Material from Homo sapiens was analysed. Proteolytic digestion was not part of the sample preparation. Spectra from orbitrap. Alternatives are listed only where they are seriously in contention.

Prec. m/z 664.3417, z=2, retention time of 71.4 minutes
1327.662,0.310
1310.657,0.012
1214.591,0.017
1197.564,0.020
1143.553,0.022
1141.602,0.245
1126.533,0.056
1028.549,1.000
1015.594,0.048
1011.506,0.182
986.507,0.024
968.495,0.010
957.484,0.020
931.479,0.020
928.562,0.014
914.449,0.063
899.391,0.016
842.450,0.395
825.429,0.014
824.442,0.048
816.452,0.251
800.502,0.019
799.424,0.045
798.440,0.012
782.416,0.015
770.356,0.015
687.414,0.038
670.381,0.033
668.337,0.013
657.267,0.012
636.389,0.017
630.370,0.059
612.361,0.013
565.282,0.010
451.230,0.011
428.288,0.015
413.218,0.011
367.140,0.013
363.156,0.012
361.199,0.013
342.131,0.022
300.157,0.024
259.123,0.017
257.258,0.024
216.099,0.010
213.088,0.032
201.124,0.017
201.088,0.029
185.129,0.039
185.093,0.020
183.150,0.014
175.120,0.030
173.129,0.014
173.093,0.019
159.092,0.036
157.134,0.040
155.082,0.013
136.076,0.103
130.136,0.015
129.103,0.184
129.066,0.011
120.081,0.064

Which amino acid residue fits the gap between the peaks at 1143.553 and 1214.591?
They sit 71.038 apart, and that matches alanine (A) (residue mass 71.037).

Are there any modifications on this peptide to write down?
No, none.

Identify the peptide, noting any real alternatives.
LADPDEVARRW (99%)

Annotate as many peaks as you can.
361.199 (y2), 687.414 (y5), 816.452 (y6), 931.479 (y7), 1143.553 (y9), 1214.591 (y10), 185.129 (b2), 300.157 (b3), 670.381 (y5-NH3), 798.440 (y6-H2O), 799.424 (y6-NH3), 914.449 (y7-NH3), 1011.506 (y8-NH3), 1126.533 (y9-NH3), 1197.564 (y10-NH3), 157.134 (a2), 342.131 (int(PDE)), 668.337 (int(PDEVAR)), 159.092 (immonium W)

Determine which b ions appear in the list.
b2 and b3.

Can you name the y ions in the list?
y2, y5, y6, y7, y9 and y10.

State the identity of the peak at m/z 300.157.
Peak at m/z 300.157, assigned b3: the first 3 residues (LAD), charge 1+.

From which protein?
Protein C-ets-2 (ETS2, P15036), residues 393 to 403.